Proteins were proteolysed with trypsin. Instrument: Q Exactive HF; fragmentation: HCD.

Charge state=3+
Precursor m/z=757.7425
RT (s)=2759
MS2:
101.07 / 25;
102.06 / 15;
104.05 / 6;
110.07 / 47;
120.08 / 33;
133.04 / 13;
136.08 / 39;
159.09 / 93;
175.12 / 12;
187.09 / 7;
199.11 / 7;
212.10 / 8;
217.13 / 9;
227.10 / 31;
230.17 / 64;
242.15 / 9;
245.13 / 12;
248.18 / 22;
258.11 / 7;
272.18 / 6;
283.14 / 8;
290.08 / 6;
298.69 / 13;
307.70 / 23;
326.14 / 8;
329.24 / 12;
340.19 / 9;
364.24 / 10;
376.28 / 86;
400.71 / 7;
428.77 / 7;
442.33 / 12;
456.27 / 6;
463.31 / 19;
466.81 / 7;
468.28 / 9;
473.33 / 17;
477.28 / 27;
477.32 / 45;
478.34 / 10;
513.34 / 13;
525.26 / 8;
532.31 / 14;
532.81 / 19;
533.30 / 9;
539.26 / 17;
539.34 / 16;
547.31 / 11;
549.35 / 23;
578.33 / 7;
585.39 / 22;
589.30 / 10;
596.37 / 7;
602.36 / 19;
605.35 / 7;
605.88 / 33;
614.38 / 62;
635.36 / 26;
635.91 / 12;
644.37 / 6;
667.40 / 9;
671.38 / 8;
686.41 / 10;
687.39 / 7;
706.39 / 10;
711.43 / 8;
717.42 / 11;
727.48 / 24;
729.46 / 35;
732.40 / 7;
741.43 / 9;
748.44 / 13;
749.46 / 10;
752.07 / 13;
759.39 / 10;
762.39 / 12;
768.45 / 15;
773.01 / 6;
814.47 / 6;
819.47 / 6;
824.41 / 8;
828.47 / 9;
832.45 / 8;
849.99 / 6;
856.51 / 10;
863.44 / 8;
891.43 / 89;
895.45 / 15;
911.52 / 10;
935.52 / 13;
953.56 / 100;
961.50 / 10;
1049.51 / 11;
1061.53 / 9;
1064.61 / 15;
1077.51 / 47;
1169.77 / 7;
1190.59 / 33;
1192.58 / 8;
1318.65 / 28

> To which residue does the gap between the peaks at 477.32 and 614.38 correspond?
The gap is 137.06, which matches histidine (H), residue mass 137.06.

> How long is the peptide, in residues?
Residue count: 14.

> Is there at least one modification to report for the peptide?
Yes, the peptide is modified: a TMT 6/10/11-plex tag on the N-terminus, carbamidomethylation on C3, carbamidomethylation on C4 and a TMT 6/10/11-plex tag on K14.

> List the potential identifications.
(+229.16)-VLC(+57.02)C(+57.02)EWLQPEIHTK(+229.16)
Match probability: 0.99

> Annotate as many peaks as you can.
953.56 is y6+ | 159.09 is imm. W | 891.43 is b5+ | 376.28 is y1+ | 230.17 is intact tag | 614.38 is y3+ | 110.07 is imm. H | 1077.51 is b6+ | 477.32 is y2+ | 1190.59 is b7+ | 227.10 is internal-PE | 1318.65 is b8+ | 477.28 is y6++ | 101.07 is imm. Q | 727.48 is y4+ | 307.70 is y3++ | 532.81 is y7-NH3++ | 602.36 is b3+ | 1064.61 is y7-NH3+ | 102.06 is imm. E | 532.31 is y7-H2O++ | 298.69 is y3-H2O++ | 133.04 is imm. C(cam) | 752.07 is precursor-NH3+++ | 329.24 is b1+ | 442.33 is b2+ | 762.39 is b4+ | 1049.51 is a6+ | 364.24 is y4++ | 856.51 is y5+ | 468.28 is y6-H2O++ | 340.19 is internal-PEI | 242.15 is internal-LQ | 863.44 is a5+ | 199.11 is internal-PE-CO | 596.37 is y3-H2O+ | 290.08 is internal-C(+57.02)E

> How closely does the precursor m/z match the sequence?
theoretical_mz=757.7392; error=+4.4 ppm.